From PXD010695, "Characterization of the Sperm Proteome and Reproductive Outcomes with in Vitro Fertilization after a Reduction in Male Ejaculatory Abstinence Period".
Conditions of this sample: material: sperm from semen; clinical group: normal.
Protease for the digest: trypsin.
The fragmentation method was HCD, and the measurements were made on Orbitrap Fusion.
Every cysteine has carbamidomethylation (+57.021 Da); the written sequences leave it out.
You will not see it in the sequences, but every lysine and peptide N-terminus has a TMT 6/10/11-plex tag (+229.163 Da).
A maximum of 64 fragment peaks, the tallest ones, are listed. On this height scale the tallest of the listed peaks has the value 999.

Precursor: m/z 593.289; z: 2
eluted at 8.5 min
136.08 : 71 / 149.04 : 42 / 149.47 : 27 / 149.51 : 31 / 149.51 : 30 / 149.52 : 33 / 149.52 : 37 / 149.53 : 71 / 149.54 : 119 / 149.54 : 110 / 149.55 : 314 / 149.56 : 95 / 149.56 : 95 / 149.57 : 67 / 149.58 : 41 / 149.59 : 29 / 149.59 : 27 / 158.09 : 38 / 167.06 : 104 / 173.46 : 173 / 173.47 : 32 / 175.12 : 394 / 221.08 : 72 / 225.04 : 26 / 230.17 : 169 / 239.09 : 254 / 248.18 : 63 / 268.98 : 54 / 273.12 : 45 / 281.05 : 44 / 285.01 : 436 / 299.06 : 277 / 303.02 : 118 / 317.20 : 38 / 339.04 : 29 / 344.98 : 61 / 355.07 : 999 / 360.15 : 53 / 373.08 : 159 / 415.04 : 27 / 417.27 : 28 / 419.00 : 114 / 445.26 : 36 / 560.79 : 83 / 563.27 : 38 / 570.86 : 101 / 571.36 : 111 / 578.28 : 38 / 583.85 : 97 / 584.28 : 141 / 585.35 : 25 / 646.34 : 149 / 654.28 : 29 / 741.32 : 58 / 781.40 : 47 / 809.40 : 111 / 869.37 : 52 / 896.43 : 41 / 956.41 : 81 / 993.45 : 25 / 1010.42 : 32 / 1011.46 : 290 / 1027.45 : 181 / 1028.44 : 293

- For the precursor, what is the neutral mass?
  Computed: 1184.563 Da. Method: (m/z − 1.00728) × 2.

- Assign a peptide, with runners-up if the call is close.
  SQSGGYSDR
Conf.: 99%

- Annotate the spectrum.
  175.12 y1 | 654.28 y6 | 741.32 y7 | 869.37 y8 | 317.20 b1 | 445.26 b2 | 646.34 b5 | 809.40 b6 | 896.43 b7 | 1011.46 b8 | 158.09 y1-NH3 | 273.12 y2-NH3 | 360.15 y3-NH3 | 993.45 b8-H2O | 417.27 a2 | 781.40 a6 | 584.28 prec-H2O++ | 136.08 imm Y | 230.17 cleaved tag